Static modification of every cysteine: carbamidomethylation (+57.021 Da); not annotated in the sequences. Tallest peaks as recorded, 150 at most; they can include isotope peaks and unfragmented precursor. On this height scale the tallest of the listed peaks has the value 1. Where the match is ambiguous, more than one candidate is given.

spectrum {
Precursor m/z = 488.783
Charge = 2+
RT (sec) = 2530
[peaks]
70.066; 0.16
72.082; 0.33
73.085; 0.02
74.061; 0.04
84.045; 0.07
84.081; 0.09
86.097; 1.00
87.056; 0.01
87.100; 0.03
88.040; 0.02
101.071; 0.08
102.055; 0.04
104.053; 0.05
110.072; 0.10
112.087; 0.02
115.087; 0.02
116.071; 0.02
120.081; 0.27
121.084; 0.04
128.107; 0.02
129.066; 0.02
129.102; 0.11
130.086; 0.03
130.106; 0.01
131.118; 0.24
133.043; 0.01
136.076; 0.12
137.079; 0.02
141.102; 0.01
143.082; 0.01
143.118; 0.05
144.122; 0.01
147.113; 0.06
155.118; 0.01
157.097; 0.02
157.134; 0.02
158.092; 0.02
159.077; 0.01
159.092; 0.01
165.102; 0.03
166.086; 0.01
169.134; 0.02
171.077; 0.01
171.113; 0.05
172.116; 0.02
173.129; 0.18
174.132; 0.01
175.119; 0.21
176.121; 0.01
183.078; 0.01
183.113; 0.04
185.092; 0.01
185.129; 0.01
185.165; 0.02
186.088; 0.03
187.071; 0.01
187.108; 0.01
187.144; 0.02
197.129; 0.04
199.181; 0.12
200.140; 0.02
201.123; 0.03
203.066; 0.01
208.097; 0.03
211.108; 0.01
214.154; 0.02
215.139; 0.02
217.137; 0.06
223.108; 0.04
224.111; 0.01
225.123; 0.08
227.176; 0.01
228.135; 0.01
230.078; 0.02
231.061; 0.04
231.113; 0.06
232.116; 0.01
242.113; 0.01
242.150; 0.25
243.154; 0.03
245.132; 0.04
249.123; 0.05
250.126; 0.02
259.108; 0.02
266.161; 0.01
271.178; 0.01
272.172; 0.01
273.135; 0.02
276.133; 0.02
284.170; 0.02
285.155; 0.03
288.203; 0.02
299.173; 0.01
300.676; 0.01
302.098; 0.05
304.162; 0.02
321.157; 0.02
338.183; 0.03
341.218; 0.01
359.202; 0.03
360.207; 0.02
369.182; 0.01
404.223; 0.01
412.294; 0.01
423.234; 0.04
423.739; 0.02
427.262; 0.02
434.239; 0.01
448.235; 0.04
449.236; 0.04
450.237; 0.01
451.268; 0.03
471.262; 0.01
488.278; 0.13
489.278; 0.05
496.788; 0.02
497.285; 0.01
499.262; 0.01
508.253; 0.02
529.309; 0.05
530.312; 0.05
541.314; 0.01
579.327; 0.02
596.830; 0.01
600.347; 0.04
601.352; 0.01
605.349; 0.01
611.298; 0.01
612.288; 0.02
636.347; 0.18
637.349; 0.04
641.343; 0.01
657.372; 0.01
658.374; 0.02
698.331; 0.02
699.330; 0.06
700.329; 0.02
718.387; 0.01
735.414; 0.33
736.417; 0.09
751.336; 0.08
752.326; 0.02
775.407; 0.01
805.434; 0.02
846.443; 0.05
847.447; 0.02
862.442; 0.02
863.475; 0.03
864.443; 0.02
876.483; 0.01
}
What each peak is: y1 at 175.12, y2 at 338.18, y3 at 451.27, y4 at 579.33, y5 at 636.35, y6 at 735.41, y7 at 863.48, b2 at 242.15, b3 at 341.22, y1-NH3 at 158.09, y2-NH3 at 321.16, y3-NH3 at 434.24, y6-NH3 at 718.39, y7-NH3 at 846.44, b2-NH3 at 225.12, a2 at 214.15, int(VG-CO) at 129.10, int(VG) at 157.10, int(GQ) at 186.09, int(QV-CO) at 200.14, int(QV) at 228.14, int(QVG) at 285.16, int(GQL) at 299.17, imm(V) at 72.08, imm(Q-NH3) at 84.05, imm(L/I) at 86.10, imm(Q) at 101.07, imm(R-NH3) at 112.09, imm(Y) at 136.08, imm(V) 13C at 73.09, imm(L/I) 13C at 87.10, int(VG-CO) 13C at 130.11, imm(Y) 13C at 137.08, y1 13C at 176.12, b2 13C at 243.15, y5 13C at 637.35, y6 13C at 736.42, y7-NH3 13C at 847.45
Candidate: LQVGQLYR (99%)
Mods: none | Calculated mass: 975.5502 Da | Matched intensity: 48% | Bond coverage: 7 of 7

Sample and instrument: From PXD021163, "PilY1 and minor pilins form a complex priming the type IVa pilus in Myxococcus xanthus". Sample organism: Myxococcus xanthus DK 1622. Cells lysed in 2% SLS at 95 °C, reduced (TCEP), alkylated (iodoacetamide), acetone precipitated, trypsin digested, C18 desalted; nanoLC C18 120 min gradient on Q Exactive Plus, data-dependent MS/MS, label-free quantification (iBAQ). Protein cleavage by trypsin.